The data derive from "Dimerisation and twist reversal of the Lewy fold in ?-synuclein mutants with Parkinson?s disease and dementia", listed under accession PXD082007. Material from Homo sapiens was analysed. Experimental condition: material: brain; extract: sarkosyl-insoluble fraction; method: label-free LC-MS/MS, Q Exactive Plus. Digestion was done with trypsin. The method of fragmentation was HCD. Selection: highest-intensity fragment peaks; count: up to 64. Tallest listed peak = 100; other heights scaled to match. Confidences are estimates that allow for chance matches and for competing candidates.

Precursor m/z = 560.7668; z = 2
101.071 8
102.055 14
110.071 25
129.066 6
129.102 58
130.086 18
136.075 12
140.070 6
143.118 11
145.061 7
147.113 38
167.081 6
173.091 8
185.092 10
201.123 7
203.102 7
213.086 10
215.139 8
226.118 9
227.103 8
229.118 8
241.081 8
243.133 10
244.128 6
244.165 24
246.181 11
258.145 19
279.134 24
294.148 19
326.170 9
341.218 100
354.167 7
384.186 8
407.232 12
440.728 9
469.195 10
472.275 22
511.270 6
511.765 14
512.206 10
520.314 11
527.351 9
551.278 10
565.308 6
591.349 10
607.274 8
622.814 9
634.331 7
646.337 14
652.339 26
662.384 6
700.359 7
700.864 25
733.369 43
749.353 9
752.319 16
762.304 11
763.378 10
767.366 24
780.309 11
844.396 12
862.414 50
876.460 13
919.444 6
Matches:
* (-17.03)-QELDSSHPPK (confidence 99%)
Calculated mass: 1119.5197 Da; Error: -0.5 ppm; Intensity explained: 47%; Bonds covered: 7 of 9; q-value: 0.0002; Protein: Protein piccolo (PCLO, Q9Y6V0); Taxon: Homo sapiens; Precursor neutral mass: 1119.519 Da; Stretches of unproven order: Q1-E2, S6-H7
Fragment ions: 101.071: Imm-Q, 102.055: Imm-E, 110.071: Imm-H, 129.102: y1-H2O, 130.086: y1-NH3, 147.113: y1, 213.086: a2, 241.081: b2, 244.165: y2, 326.170: a3, 341.218: y3, 354.167: b3, 384.186: y7^2, 440.728: y8^2, 469.195: b4, 565.308: y5, 634.331: y6-H2O, 652.339: y6, 749.353: y7-H2O, 752.319: a7, 762.304: b7-H2O, 767.366: y7, 780.309: b7